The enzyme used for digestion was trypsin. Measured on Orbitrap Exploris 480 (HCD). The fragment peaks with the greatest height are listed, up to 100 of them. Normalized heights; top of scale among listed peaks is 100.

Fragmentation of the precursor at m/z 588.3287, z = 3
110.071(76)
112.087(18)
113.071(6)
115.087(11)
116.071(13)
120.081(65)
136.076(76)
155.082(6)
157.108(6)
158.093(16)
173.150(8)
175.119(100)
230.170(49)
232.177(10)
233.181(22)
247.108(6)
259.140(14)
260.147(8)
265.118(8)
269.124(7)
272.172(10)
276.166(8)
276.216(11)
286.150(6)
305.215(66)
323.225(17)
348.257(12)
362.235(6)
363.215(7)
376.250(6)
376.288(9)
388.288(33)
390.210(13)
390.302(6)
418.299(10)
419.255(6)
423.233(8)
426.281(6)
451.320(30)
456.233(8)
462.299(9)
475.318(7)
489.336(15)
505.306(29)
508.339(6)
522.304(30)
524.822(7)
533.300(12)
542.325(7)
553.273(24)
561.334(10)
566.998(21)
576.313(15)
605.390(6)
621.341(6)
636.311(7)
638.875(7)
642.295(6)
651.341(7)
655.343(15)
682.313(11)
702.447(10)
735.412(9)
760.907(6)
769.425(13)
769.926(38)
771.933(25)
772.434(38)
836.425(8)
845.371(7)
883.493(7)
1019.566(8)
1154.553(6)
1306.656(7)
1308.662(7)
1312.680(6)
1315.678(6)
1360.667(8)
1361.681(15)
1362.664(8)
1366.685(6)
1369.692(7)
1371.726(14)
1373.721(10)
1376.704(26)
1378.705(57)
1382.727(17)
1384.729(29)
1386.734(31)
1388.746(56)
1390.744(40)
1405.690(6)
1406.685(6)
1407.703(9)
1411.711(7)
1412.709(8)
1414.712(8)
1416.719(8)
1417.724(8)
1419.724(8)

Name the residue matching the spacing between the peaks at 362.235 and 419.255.
The spacing of 57.020 matches glycine (G), whose residue mass is 57.021.

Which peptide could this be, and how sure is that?
* [+304.2071]-GGNM[+15.9949]K[+304.2071]EVFTR | 0.99

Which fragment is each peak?
112.087 [R-NH3 immonium], 120.081 [F immonium], 157.108 [y1-H2O], 158.093 [y1-NH3], 175.119 [y1], 259.140 [y2-NH3], 276.166 [y2], 305.215 [cleaved tag], 362.235 [b1], 419.255 [b2], 423.233 [y3], 505.306 [a3], 522.304 [y4], 533.300 [b3], 542.325 [y6++], 566.998 [precursor-CH4SO+++], 621.341 [b6++], 651.341 [y5], 735.412 [b8-H2O++], 1384.729 [y9-NH3]

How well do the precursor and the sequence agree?
-2.8 ppm, based on a calculated m/z of 588.3304.

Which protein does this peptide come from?
Creatine kinase B-type (CKB, P12277), residues 243 to 252.

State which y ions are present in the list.
y1, y2, y3, y4, y5 and y6.

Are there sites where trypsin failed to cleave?
The sequence shows 1: after K5.